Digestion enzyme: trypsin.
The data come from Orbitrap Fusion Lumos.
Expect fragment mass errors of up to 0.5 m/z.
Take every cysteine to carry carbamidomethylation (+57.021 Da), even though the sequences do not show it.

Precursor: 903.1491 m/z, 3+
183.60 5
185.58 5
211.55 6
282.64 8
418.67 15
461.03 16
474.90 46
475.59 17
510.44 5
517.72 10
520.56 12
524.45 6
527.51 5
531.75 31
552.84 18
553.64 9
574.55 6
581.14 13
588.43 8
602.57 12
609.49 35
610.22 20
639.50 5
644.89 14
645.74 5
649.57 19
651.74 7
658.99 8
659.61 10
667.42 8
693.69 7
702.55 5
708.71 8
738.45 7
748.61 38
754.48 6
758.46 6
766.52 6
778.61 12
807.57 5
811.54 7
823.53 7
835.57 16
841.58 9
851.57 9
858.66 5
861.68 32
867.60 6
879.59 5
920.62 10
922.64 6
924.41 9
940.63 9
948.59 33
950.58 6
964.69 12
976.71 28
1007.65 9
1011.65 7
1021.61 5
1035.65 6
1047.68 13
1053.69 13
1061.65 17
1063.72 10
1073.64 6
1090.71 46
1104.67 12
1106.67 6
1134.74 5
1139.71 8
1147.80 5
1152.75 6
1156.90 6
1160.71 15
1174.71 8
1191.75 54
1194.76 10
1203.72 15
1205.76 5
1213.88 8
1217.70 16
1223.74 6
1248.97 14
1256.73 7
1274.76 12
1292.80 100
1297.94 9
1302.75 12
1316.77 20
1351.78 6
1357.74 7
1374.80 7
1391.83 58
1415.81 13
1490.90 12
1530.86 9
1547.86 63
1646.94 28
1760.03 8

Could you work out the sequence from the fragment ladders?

From precursor m/z 903.1491 and charge 3+, the neutral mass comes to 2706.425 Da.

The y ions, taken from the C-terminus, build up from water plus a proton (19.018):
y ion 520.56: +501.54 = a gap (residues unknown)
y ion 649.57: +129.01 = E
y ion 748.61: +99.04 = V
y ion 861.68: +113.07 = L/I
y ion 976.71: +115.03 = D
y ion 1090.71: +114.00 = N
y ion 1191.75: +101.04 = T
y ion 1292.80: +101.05 = T
y ion 1391.83: +99.03 = V
y ion 1490.90: +99.07 = V
y ion 1547.86: +56.96 = G
y ion 1646.94: +99.08 = V
y ion 1760.03: +113.09 = L/I
What remains between the final y ion and the whole peptide (MH+)? 947.40 = a gap (residues unknown)

From a start of one proton (1.007), the b ions read from the N-terminal end:
b ion 510.44: +509.43 = a gap (residues unknown)
b ion 639.50: +129.06 = E
b ion 754.48: +114.98 = D
b ion 811.54: +57.06 = G
b ion 948.59: +137.05 = H
b ion 1061.65: +113.06 = L/I
b ion 1160.71: +99.06 = V
b ion 1316.77: +156.06 = a gap that could be R, or G + V
b ion 1415.81: +99.04 = V

From these steps alone: {509.43}EDGHLVGVVTTNDLVE{501.54}. Read L as L or I.

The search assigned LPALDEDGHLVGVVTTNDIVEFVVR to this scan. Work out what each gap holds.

509.43 = LPALD (calculated 509.285)
501.54 = FVVR (calculated 501.306)
The peptide's calculated mass is 2706.423 Da.

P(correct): 0.99
Fragment ions:
mz,ion
474.90,b9^2
510.44,b5
520.56,y4
531.75,b10^2
581.14,b11^2
609.49,b12^2
639.50,b6
649.57,y5
658.99,b13^2
708.71,b14^2
748.61,y6
754.48,b7
811.54,b8
861.68,y7
924.41,b18^2
948.59,b9
976.71,y8
1061.65,b10
1073.64,y9-NH3
1090.71,y9
1160.71,b11
1174.71,y10-NH3
1191.75,y10
1213.88,y22^2
1217.70,b12 or b23^2
1274.76,y11-H2O
1292.80,y11
1297.94,y24^2
1316.77,b13
1374.80,y12-NH3
1391.83,y12
1415.81,b14
1490.90,y13
1547.86,y14
1646.94,y15
1760.03,y16